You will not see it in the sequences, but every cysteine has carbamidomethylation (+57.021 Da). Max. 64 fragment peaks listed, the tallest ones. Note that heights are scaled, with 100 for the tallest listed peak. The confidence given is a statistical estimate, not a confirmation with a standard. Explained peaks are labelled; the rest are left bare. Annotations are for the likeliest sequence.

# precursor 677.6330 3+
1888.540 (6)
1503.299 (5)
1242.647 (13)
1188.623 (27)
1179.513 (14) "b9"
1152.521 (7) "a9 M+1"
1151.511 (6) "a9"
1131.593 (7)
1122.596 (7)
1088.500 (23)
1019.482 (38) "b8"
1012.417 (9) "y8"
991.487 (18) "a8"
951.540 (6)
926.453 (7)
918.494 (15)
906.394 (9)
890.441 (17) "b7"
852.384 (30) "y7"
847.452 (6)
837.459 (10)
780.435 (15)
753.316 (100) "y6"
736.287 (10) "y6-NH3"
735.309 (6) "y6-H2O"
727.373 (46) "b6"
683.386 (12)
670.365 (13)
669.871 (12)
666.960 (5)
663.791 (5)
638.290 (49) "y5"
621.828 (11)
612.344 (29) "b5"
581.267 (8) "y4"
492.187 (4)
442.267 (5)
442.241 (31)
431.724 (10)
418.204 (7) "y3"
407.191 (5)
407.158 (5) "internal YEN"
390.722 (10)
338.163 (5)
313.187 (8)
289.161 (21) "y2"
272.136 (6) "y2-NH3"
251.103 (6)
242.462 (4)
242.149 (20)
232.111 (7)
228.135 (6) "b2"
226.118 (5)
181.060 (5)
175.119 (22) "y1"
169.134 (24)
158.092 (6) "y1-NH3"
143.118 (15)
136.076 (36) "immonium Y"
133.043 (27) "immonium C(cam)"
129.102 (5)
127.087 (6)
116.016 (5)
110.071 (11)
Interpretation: LNDRLDYECVDGYENR [very high]
PTMs: only the fixed ones | Precursor error: -1.4 ppm | Observed mass: 2029.877 Da

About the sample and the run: Digestion protease: trypsin. Spectrometer: Q Exactive.